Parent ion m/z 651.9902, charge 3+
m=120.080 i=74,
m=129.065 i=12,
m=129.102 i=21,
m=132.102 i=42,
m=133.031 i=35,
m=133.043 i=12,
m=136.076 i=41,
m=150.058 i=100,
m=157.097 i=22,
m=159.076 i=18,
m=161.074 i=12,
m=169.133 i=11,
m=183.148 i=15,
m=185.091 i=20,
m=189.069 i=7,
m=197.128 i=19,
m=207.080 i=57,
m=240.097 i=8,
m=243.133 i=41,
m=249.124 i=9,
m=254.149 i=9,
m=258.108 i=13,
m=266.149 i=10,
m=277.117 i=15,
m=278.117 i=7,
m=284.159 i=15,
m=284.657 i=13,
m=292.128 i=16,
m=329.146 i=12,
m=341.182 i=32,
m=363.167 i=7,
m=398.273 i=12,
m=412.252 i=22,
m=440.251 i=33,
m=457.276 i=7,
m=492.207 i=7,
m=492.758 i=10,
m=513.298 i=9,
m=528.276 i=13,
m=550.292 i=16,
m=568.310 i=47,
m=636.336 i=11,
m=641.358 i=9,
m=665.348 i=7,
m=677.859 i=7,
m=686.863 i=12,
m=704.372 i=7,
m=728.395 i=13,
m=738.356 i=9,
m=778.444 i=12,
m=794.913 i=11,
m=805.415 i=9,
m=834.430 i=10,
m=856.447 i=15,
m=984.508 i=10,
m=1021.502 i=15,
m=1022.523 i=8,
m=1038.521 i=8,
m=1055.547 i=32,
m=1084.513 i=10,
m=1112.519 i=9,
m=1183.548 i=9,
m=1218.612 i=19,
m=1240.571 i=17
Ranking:
1. KGIVDQSQQAYQEAFEI (prob. 99%)
Mods: none | Theoretical neutral mass: 1952.9480 Da | Mass error: +0.4 ppm | Intensity explained: 33% | Backbone bonds with an ion: 10 of 16 | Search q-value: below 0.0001
Peak identities: 120.08 = imm F | 132.10 = y1 | 136.08 = imm Y | 243.13 = y2-H2O | 329.15 = internal QEA | 363.17 = internal QAY | 398.27 = b4 | 492.21 = internal AYQE | 492.76 = b9++ | 513.30 = b5 | 528.28 = b10++ | 641.36 = b6 | 728.40 = b7 | 738.36 = b13++ | 856.45 = b8 | 984.51 = b9 | 1038.52 = b10-NH3 | 1055.55 = b10 | 1218.61 = b11

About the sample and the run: The sample is from Homo sapiens. Recorded for this sample: material: L-PRF conditioned medium; extract: conditioned medium, 3 kDa ultrafiltration. Enzyme used for proteolysis: trypsin. The measurements used LTQ Orbitrap Elite as the mass spectrometer and HCD for fragmentation.